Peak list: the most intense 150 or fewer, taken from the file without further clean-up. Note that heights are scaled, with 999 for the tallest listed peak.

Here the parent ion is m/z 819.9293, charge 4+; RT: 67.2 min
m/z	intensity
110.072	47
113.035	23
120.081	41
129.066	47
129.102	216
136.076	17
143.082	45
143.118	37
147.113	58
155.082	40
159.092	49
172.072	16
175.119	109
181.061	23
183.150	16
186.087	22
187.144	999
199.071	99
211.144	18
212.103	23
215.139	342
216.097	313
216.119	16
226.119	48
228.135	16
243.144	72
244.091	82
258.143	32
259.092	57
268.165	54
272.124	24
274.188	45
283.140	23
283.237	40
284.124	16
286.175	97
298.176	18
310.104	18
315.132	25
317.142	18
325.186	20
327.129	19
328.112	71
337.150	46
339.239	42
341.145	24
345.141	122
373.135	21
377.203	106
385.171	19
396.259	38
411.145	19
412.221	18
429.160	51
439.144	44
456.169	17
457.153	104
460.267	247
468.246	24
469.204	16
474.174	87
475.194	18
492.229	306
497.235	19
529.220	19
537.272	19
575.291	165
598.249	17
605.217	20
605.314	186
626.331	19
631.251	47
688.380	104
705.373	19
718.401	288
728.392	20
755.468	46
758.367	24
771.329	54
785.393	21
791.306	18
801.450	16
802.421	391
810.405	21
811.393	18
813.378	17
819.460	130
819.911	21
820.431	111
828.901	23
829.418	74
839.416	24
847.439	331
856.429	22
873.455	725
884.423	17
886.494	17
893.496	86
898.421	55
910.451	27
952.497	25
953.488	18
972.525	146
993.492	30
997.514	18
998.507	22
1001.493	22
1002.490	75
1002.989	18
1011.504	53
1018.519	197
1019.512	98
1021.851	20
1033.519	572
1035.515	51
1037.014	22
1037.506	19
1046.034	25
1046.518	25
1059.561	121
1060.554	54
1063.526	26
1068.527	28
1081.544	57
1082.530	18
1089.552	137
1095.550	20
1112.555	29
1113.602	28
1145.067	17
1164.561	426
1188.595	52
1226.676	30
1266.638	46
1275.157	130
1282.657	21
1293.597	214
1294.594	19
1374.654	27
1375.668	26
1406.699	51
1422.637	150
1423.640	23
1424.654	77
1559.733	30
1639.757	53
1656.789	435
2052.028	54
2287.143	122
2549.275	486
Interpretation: TIAAENKPGETIGPLKPNAGEESVANLDWVR, probability 0.99
Modifications: none
Calculated mass: 3275.6786 Da
Precursor mass error: +2.9 ppm
Cleavages seen: 20 of 30
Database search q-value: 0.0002
Protein: Succinate dehydrogenase [ubiquinone] flavoprotein subunit, mitochondrial (LOC550667, A0A7M7R990)
Measured neutral mass: 3275.688 Da
Order taken from the database: T1-I2, A4-K7, P8-E10, P14-K16, N18-A19, G20-E21
Peak annotations:
129.066	int AG
143.082	int AA
155.082	int PG
159.092	immonium W
175.119	y1+
183.150	int PL-CO
186.087	int NA
187.144	a2+
211.144	int PL
212.103	int PN
215.139	b2+
216.097	int EN-CO
228.135	int NL
243.144	int NK
244.091	int EN
258.143	int SVA
259.092	int EE
268.165	b3-H2O+
272.124	int AAE
274.188	y2+
283.140	int PNA
284.124	int PGE
286.175	b3+
315.132	int AEN
339.239	int PLK
385.171	int PGET
396.259	int GPLK
412.221	int KPGE
460.267	y3+
468.246	b5-H2O+
469.204	int PNAGE
575.291	y4+
598.249	int PNAGEE
688.380	y5+
728.392	b7+
785.393	y6-NH3+
802.421	y6+
828.901	y15++
856.429	y7-NH3+
873.455	y7+
884.423	y16-NH3++
972.525	y8+
993.492	b10-H2O+
1011.504	b10+
1059.561	y9+
1112.555	b11+
1188.595	y10+
1266.638	y24-NH3++
1275.157	y24++
1282.657	b13+
1374.654	y12+
1375.668	y12+ M+1
1559.733	y14+
1639.757	y15-NH3+
1656.789	y15+
2052.028	y19+
2287.143	b23-H2O+
2549.275	y24+

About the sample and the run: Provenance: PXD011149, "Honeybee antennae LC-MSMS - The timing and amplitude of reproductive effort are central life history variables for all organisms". Taxon: Apis mellifera. Cleaved with trypsin. MS used: Q Exactive.